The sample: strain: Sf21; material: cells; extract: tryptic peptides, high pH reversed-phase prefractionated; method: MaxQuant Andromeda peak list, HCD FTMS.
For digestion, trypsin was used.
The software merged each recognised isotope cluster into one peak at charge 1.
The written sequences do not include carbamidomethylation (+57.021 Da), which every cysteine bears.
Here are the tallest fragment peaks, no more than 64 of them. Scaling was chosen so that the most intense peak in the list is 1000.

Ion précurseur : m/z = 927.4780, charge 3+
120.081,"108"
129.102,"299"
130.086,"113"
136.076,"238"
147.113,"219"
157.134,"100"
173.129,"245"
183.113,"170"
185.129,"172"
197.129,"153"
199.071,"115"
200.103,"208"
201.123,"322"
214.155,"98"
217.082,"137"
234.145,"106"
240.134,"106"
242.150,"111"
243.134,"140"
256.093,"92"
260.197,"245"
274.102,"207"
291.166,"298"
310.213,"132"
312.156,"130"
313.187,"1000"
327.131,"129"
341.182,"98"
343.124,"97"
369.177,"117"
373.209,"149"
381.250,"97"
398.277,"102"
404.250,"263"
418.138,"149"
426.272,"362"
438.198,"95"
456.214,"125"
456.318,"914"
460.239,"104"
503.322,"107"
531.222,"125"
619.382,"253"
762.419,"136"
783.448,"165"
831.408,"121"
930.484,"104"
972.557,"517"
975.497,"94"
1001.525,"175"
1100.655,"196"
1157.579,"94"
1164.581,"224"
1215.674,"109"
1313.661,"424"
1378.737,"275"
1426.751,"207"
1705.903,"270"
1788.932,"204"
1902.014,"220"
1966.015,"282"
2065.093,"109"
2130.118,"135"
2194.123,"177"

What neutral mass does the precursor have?
Taking the proton mass 1.00728 off the m/z and then multiplying by 3 gives 2779.412 Da.

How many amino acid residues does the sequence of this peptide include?
A total of 26 residues.

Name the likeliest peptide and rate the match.
LSEGSLEVIM(ox)NGGVYDKPIMQVLGSK
Est. probability: 99%

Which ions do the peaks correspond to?
y1-H2O (129.102); y1-NH3 (130.086); imm Y (136.076); y1 (147.113); a2 (173.129); b2-H2O (183.113); b2 (201.123); y2 (234.145); internal SEG-H2O (256.093); internal SEG (274.102); y3 (291.166); b3-H2O (312.156); internal DKP (341.182); b4-H2O (369.177); y4 (404.250); b5-H2O (456.214); y5 (503.322); y7 (762.419); y9 (972.557); y10 (1100.655); y11 (1215.674); y12 (1378.737); y16 (1705.903); y17-CH4SO (1788.932); y18-CH4SO (1902.014); y18 (1966.015); y19 (2065.093); y20-CH4SO (2130.118); y20 (2194.123)

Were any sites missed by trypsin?
Count: 0.

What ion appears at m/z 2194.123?
The identity of the m/z 2194.123 peak is y20: the last 20 residues (EVIMNGGVYDKPIMQVLGSK), charge 1+.

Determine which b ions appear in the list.
b2.

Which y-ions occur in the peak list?
y1, y2, y3, y4, y5, y7, y9, y10, y11, y12, y16, y18, y19 and y20.